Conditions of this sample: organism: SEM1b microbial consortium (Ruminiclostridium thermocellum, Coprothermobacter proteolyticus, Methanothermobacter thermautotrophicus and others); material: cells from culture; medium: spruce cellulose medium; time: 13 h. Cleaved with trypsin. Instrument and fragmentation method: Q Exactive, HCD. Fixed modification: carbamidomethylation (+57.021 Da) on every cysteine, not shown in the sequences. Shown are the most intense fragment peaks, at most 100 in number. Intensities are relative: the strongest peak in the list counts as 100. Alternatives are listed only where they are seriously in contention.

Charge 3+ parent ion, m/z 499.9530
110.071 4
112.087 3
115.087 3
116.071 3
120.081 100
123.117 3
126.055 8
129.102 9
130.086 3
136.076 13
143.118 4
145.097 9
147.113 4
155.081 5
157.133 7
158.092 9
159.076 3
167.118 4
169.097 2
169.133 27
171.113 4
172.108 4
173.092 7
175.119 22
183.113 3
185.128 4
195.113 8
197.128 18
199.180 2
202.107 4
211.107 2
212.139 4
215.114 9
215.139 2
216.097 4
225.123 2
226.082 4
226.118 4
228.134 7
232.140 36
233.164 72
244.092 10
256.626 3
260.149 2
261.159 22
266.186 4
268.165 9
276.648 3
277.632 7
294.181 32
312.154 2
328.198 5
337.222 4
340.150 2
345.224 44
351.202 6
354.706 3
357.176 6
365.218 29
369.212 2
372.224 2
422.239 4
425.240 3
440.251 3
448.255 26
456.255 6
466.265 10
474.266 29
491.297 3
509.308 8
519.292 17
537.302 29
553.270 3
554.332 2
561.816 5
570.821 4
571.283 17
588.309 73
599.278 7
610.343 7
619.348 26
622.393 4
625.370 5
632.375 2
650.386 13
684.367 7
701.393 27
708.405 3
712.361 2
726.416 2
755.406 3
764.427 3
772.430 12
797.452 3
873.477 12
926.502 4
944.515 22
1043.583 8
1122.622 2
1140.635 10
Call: LFPPVATALNEIGR (prob. 0.99)
Modifications: none | Calculated monoisotopic mass: 1496.8351 Da | Error: +1.4 ppm | Intensity explained: 80% | Cleavages seen: 12 of 13 | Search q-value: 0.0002 | Species: Tepidimicrobium xylanilyticum | Observed mass: 1496.837 Da
Fragment matches:
175.119 y_1
232.140 y_2
345.224 y_3
474.266 y_4
588.309 y_5
701.393 y_6
351.202 y_6++
772.430 y_7
873.477 y_8
944.515 y_9
1043.583 y_10
1140.635 y_11
570.821 y_11++
619.348 y_12++
261.159 b_2
554.332 b_5
625.370 b_6
726.416 b_7
797.452 b_8
158.092 y_1-NH3
215.114 y_2-NH3
328.198 y_3-NH3
456.255 y_4-H2O
571.283 y_5-NH3
684.367 y_6-NH3
755.406 y_7-NH3
926.502 y_9-H2O
1122.622 y_11-H2O
561.816 y_11-H2O++
610.343 y_12-H2O++
708.405 b_7-H2O
233.164 a_2
143.118 internal-VA-CO
145.097 internal-AT-CO
155.081 internal-AT-H2O
157.133 internal-AL-CO
167.118 internal-PP-CO
169.133 internal-PV-CO
171.113 internal-VA
173.092 internal-AT
185.128 internal-AL
195.113 internal-PP
197.128 internal-PV
216.097 internal-NE-CO
226.082 internal-NE-H2O
228.134 internal-LN
244.092 internal-NE
268.165 internal-PVA
294.181 internal-PPV
357.176 internal-LNE
365.218 internal-PPVA
369.212 internal-PVAT
440.251 internal-PVATA
466.265 internal-PPVAT
537.302 internal-PPVATA
112.087 imm(R-NH3)
120.081 imm(F)